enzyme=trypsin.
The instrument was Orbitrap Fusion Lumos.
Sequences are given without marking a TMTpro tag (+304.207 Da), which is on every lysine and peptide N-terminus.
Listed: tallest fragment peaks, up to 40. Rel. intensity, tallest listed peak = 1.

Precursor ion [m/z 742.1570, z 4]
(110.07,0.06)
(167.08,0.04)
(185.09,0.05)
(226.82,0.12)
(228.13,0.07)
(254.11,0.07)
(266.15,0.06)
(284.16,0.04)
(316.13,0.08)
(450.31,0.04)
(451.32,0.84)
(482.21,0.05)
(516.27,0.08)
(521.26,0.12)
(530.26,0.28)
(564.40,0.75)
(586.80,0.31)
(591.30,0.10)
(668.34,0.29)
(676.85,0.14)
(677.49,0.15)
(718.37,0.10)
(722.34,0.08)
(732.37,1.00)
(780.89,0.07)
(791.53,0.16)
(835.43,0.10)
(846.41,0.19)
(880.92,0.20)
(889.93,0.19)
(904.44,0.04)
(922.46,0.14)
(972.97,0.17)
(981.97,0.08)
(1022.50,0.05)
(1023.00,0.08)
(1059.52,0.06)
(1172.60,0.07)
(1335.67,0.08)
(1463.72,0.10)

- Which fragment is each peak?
  451.32 = y1 +K, 564.40 = y2 +I, 677.49 = y3 +L, 791.53 = y4 +N, 591.30 = b3 +GND, 722.34 = b4 +M, 835.43 = b5 +I, 922.46 = b6 +S, 1059.52 = b7 +H, 530.26 = b7 2+, 1172.60 = b8 +L, 586.80 = b8 2+, 1335.67 = b9 +Y, 668.34 = b9 2+, 1463.72 = b10 +Q, 732.37 = b10 2+, 780.89 = b11 2+ +P, 846.41 = b12 2+ +M, 889.93 = b13 2+ +S, 981.97 = b15 2+ +PS, 904.44 = b6-H2O, 521.26 = b7-H2O 2+, 880.92 = b13-H2O 2+, 972.97 = b15-H2O 2+, 1022.50 = b16-H2O 2+, 1023.00 = b16-NH3 2+, 167.08 = int. SP-H2O, 185.09 = int. SP, 228.13 = int. LN, 266.15 = int. PSV-H2O, 284.16 = int. PSV, 316.13 = int. PMS, 110.07 = immonium H

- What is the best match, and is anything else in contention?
  1) GNDMISHLYQPMSPSVLNLIK (prob. 0.99)

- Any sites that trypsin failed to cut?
  No missed sites.

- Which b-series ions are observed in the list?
  b3, b4, b5, b6, b7, b8, b9, b10, b11, b12, b13 and b15.